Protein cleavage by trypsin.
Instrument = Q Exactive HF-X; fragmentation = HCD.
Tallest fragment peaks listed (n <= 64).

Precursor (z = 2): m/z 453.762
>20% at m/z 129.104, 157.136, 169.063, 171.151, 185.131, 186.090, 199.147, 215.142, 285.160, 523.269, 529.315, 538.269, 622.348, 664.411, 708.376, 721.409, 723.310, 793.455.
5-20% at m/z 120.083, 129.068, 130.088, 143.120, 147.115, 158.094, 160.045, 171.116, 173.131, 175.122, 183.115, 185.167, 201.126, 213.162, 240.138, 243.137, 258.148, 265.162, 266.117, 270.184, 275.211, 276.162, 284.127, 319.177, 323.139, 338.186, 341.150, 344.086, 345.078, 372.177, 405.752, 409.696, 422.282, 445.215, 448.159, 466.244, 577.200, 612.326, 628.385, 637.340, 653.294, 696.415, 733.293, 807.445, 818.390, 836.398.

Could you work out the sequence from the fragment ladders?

The precursor at m/z 453.762 with charge 2+ has a neutral mass of 905.509 Da.

y series | from C-terminus | start H2O + H+ (19.018):
y1 175.122: +156.104 = R
y2 338.186: +163.064 = Y
y4 538.269: +200.083 = a mass that would fit A + E
y5 637.340: +99.071 = V
y6 708.376: +71.036 = A
y7 807.445: +99.069 = V
From the last y ion to the whole peptide (MH+): 99.07 = V

Reading the b ions from the N-terminus, with a proton (1.007) as the start:
b2 199.147: +198.140 = possibly V + V
b3 270.184: +71.037 = A

Together the steps give VVAV(200.083 Da)YR, with each open stretch written as its mass.

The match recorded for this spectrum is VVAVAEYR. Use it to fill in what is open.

200.083: AE, 200.080 by calculation
Total: 905.497 Da calculated, 905.509 Da from the precursor.

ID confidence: 99%
Fragment annotation: y(6) = 708.376, a(2) = 171.151, b(2) = 199.147, y(4) = 538.269, y(5) = 637.340, y(2) = 338.186, y(1) = 175.122, b(3) = 270.184, y(1)-NH3 = 158.094, y(7) = 807.445, b(5)-H2O = 422.282